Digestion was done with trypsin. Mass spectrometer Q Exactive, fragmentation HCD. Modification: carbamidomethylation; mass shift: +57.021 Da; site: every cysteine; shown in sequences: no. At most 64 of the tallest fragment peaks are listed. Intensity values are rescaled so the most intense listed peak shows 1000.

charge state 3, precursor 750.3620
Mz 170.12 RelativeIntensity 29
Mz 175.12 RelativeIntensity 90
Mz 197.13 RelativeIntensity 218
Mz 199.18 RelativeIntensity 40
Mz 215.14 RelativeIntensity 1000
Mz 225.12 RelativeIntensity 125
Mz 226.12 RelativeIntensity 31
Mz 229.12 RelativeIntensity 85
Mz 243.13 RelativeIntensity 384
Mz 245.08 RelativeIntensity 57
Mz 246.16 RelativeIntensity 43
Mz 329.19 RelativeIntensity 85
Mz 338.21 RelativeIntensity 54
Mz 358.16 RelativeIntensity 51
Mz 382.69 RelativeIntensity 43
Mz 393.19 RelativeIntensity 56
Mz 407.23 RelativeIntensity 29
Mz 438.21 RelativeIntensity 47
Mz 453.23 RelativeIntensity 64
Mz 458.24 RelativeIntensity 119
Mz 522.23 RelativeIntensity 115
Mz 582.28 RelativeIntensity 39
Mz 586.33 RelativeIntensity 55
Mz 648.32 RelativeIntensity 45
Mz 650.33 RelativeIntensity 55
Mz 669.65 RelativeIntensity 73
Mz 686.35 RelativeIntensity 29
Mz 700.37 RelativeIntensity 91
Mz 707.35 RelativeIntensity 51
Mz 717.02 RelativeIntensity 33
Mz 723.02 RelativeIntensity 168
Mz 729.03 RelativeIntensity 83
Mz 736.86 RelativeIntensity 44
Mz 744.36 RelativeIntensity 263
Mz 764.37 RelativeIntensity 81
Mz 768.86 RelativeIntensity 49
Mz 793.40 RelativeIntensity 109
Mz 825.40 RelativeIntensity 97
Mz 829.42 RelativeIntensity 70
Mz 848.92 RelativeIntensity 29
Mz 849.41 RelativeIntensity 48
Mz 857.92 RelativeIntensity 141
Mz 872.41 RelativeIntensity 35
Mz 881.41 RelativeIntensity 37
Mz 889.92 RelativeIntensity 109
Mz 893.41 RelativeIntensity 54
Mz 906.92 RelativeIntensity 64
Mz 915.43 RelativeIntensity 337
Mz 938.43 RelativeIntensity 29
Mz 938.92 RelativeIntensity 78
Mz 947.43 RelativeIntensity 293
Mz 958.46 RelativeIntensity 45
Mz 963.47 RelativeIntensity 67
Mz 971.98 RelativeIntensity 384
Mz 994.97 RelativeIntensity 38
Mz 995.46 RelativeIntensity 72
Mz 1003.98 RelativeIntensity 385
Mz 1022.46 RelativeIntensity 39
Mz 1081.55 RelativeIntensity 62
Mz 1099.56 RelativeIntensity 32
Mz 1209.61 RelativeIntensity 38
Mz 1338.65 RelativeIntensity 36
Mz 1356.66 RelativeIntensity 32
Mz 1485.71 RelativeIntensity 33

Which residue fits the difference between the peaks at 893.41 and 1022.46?
A residue mass of 129.04, that of glutamate (E), matches the observed gap of 129.05.

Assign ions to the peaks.
175.12 [y1 +R], 246.16 [y2 +A], 393.19 [y3 +M(ox)], 522.23 [y4 +E], 650.33 [y5 +K], 764.37 [y6 +N], 382.69 [y6 2+], 893.41 [y7 +E], 1022.46 [y8 +E], 768.86 [y12 2+], 825.40 [y13 2+ +I], 889.92 [y14 2+ +E], 947.43 [y15 2+ +D], 1003.98 [y16 2+ +L], 669.65 [y16 3+], 707.35 [y17 3+ +L], 243.13 [b2 +EL], 1099.56 [b9], 1356.66 [b11 +QE], 1485.71 [b12 +E], 329.19 [y3-CH4SO], 458.24 [y4-CH4SO], 586.33 [y5-CH4SO], 700.37 [y6-CH4SO], 829.42 [y7-CH4SO], 438.21 [y7-H2O 2+], 958.46 [y8-CH4SO], 736.86 [y12-CH4SO 2+], 793.40 [y13-CH4SO 2+], 857.92 [y14-CH4SO 2+], 881.41 [y14-NH3 2+], 915.43 [y15-CH4SO 2+], 938.43 [y15-H2O 2+], 938.92 [y15-NH3 2+], 971.98 [y16-CH4SO 2+], 994.97 [y16-H2O 2+], 995.46 [y16-NH3 2+], 225.12 [b2-H2O], 338.21 [b3-H2O], 453.23 [b4-H2O], 582.28 [b5-H2O], 1081.55 [b9-H2O], 1209.61 [b10-H2O], 1338.65 [b11-H2O], 215.14 [a2], 729.03 [precursor-CH4SO 3+], 744.36 [precursor-H2O 3+], 229.12 [int. LD], 245.08 [int. DE], 358.16 [int. LDE]

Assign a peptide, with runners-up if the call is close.
1. ELLDEIRTEQEENKEM(ox)AR [almost certain, 99%]